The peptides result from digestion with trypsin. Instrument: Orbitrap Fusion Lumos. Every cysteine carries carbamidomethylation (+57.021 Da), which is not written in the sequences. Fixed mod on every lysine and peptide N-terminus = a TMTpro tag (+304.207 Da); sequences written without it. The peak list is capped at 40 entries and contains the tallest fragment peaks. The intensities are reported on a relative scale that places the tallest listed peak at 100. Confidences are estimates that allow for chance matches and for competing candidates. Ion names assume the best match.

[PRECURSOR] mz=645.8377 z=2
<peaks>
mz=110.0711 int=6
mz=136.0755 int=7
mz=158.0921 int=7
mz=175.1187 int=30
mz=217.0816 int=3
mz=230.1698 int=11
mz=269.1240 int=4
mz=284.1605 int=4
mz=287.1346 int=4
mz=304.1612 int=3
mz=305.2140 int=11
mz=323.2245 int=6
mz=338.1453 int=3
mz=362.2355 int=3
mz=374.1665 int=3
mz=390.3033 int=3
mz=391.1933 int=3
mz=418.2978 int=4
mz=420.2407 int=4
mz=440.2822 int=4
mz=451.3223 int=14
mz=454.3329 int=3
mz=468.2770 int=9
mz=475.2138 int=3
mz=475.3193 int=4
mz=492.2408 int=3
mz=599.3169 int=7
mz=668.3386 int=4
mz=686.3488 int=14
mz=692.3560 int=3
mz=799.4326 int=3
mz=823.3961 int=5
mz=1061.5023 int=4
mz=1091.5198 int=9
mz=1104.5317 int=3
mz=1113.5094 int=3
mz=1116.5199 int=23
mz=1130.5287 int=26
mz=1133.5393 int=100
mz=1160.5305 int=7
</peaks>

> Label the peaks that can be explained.
y1 at 175.1187; y2 at 304.1612; y3 at 391.1933; y4 at 492.2408; y6 at 692.3560; y7 at 823.3961; b1 at 468.2770; b2 at 599.3169; b3 at 686.3488; b4 at 799.4326; y1-NH3 at 158.0921; y2-NH3 at 287.1346; y3-NH3 at 374.1665; y4-NH3 at 475.2138; b3-H2O at 668.3386; a1 at 440.2822; immonium Y at 136.0755; tag ion at 305.2140

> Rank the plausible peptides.
YMSITSER
Chance of being right: 99%
Other candidates: nothing close

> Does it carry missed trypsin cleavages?
No, none.

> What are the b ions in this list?
b1, b2, b3 and b4.

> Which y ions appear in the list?
y1, y2, y3, y4, y6 and y7.